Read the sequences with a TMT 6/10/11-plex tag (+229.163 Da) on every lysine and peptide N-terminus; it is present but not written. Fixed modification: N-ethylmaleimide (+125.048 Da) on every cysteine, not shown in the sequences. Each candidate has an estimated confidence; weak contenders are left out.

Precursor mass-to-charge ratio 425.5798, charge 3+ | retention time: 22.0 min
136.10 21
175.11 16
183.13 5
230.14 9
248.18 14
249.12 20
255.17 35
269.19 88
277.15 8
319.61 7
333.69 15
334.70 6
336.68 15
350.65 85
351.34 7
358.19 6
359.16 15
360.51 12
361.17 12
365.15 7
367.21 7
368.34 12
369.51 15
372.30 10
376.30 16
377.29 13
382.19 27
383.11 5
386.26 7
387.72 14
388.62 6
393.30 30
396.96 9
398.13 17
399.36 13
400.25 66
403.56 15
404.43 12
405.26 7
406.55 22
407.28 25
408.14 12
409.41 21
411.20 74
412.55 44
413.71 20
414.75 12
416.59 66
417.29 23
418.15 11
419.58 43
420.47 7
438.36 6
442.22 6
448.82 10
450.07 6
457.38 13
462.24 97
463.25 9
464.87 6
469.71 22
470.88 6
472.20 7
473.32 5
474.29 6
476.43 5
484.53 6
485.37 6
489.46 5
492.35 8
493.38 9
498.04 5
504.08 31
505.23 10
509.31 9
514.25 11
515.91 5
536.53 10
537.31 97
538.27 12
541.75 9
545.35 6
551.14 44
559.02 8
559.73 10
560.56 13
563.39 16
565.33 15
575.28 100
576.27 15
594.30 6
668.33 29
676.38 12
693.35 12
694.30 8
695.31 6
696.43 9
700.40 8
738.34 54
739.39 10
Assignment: GIHYITWR
Confidence in the match: 0.99
Modifications: only the fixed ones | Protein: EGF domain-specific O-linked N-acetylglucosamine transferase (Eogt, Q8BYW9) | Position in protein: 462-469 | Observed mass: 1273.718 Da | Order not fixed by the main ion series: G1-I2
Peak labels: 136.10 (immonium Y), 175.11 (y1), 269.19 (b3^2+), 350.65 (b4^2+), 361.17 (y2), 372.30 (a2), 400.25 (b2), 407.28 (b5^2+), 419.58 (precursor-18^3+), 438.36 (y6^2+), 462.24 (y3), 463.25 (y3 isotope), 509.31 (a3), 537.31 (b3), 538.27 (b3 isotope), 551.14 (b7^2+), 575.28 (y4), 576.27 (y4 isotope), 700.40 (b4), 738.34 (y5), 739.39 (y5 isotope)

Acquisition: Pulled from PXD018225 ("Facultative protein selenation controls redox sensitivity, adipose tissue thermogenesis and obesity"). The sample under study is from Mus musculus. Enzymatic digestion was performed using trypsin. The measurements used LTQ Orbitrap Velos as the mass spectrometer and CID for fragmentation. Expect fragment mass errors of up to 0.5 m/z.